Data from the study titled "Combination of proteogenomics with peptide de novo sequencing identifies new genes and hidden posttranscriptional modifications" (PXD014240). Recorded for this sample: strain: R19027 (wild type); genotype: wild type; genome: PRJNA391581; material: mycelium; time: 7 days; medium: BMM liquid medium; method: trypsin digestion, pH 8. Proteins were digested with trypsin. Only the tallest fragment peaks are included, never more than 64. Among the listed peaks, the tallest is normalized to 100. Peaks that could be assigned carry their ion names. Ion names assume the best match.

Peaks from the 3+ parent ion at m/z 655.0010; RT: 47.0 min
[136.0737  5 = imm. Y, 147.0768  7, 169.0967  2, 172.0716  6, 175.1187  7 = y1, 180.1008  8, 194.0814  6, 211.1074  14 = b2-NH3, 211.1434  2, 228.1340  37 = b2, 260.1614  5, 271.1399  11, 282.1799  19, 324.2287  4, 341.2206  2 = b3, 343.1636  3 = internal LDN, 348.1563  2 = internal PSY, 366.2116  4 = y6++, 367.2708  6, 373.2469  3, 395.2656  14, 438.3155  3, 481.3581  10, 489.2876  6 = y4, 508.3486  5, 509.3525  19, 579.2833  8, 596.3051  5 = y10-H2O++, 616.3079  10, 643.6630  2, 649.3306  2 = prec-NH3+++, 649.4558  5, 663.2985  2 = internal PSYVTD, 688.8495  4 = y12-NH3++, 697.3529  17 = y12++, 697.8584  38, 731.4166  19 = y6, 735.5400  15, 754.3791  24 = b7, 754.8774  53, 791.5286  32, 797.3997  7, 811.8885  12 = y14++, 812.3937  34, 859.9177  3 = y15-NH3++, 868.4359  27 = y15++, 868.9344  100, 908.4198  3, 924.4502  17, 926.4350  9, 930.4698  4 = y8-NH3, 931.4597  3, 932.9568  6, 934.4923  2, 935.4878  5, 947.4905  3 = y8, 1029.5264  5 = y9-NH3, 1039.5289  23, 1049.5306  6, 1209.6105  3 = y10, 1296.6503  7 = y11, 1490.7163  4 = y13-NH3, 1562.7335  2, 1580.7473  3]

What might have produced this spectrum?
VQLDNPSYVTDLETGRR (99%)

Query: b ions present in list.
b2, b3 and b7.

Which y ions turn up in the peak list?
y1, y4, y6, y8, y10, y11, y12, y14 and y15.

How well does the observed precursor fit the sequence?
Expected m/z 655.0008; deviation +0.3 ppm.